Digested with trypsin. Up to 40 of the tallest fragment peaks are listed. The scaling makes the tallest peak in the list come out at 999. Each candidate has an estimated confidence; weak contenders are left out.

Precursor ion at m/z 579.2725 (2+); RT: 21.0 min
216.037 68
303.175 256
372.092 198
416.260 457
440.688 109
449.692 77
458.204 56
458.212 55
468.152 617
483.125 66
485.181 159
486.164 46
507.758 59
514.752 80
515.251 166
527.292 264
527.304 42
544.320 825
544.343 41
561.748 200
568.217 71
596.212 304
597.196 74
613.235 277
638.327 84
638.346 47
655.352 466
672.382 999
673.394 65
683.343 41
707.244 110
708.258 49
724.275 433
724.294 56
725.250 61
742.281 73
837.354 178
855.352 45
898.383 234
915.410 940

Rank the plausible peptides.
ELY(ph)QQLQR (confidence 0.99)

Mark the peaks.
- 672.38: y5
- 915.41: y6
- 544.32: y4
- 468.15: b3-18
- 655.35: y5-17
- 416.26: y3
- 724.28: b5-18
- 596.21: b4-18
- 613.24: internal-LY(ph)QQ
- 527.29: y4-17
- 303.18: y2
- 898.38: y6-17
- 837.35: b6-18
- 485.18: internal-LY(ph)Q
- 514.75: y7^2
- 449.69: y6-17^2
- 597.20: b4-17
- 742.28: b5
- 725.25: b5-17
- 458.21: y6^2
- 486.16: b3
- 855.35: b6

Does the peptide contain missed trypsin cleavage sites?
None were missed.

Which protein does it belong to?
Plectin (PLEC, Q15149), residues 3132 to 3139.

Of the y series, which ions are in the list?
y2, y3, y4, y5, y6 and y7.